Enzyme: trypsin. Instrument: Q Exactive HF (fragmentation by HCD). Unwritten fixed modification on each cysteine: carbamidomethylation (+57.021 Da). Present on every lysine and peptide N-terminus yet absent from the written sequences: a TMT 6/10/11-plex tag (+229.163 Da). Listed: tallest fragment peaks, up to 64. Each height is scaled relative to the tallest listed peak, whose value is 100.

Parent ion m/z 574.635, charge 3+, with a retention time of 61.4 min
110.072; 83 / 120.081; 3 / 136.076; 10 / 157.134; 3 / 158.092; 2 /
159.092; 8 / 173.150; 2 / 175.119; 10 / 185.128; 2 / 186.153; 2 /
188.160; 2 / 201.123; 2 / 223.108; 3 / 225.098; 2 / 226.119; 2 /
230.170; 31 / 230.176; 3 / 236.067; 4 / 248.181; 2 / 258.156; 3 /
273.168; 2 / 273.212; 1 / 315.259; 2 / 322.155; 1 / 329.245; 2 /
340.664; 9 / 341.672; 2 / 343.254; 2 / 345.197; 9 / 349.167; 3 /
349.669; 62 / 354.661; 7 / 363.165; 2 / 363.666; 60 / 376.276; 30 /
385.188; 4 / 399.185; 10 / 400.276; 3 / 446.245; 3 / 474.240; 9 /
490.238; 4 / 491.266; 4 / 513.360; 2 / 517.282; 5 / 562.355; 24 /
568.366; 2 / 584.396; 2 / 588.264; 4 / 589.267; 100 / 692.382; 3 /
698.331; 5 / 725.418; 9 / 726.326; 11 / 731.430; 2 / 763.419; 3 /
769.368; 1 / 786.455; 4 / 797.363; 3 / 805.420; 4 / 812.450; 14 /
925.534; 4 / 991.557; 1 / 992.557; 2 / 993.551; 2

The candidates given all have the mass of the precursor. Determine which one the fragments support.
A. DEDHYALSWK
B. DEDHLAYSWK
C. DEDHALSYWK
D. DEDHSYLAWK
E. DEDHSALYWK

C, sequence DEDHALSYWK.

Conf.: very strong
What each peak is: 589.267 = b3 | 110.072 = H immonium | 363.666 = b4++ | 230.170 = tag ion | 376.276 = y1 | 562.355 = y2 | 812.450 = y4 | 726.326 = b4 | 399.185 = b5++ | 136.076 = Y immonium | 474.240 = b2 | 725.418 = y3 | 345.197 = b1 | 159.092 = W immonium | 354.661 = b4-H2O++ | 698.331 = a4 | 490.238 = b7-H2O++ | 925.534 = y5 | 797.363 = b5 | 446.245 = a2 | 157.134 = int. AL-CO | 201.123 = int. LS | 185.128 = int. AL | 273.168 = y2-NH3++ | 769.368 = a5